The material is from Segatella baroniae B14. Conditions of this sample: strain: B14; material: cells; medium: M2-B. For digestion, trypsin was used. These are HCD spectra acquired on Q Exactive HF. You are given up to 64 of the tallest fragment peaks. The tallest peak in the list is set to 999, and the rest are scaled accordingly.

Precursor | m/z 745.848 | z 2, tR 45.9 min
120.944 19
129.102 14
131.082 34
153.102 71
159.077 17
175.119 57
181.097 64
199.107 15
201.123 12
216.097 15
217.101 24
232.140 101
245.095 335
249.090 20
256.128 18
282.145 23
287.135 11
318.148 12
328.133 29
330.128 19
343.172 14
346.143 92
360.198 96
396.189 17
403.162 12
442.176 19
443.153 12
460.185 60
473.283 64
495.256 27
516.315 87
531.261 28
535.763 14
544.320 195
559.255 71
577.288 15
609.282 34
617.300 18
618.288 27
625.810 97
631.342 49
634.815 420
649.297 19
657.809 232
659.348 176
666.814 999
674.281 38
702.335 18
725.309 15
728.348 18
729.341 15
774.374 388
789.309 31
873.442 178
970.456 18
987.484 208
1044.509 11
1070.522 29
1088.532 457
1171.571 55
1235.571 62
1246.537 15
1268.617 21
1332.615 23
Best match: SAPM(ox)TNVDDALQGR
P(correct): 99%
Theoretical neutral mass: 1489.6831 Da | Bonds covered: 13 of 13 | Protein match: TonB-dependent receptor, plug (PBR_0363, D8DY14) | Residues: 138-151 | Order not shown by the fragments: none
Peaks accounted for:
mz,ion
175.119,y1
232.140,y2
360.198,y3
473.283,y4
544.320,y5
659.348,y6
774.374,y7
873.442,y8
987.484,y9
1088.532,y10
1235.571,y11
618.288,y11++
1332.615,y12
666.814,y12++
702.335,y13++
159.077,b2
256.128,b3
403.162,b4
343.172,y3-NH3
970.456,y9-NH3
1070.522,y10-H2O
535.763,y10-H2O++
1171.571,y11-CH4SO
609.282,y11-H2O++
1268.617,y12-CH4SO
634.815,y12-CH4SO++
657.809,y12-H2O++
131.082,a2
216.097,internal-TN
217.101,internal-PM(ox)-CO
245.095,internal-PM(ox)
249.090,internal-M(ox)T
328.133,internal-PM(ox)T-H2O
330.128,internal-VDD
346.143,internal-PM(ox)T
460.185,internal-PM(ox)TN
559.255,internal-PM(ox)TNV
674.281,internal-PM(ox)TNVD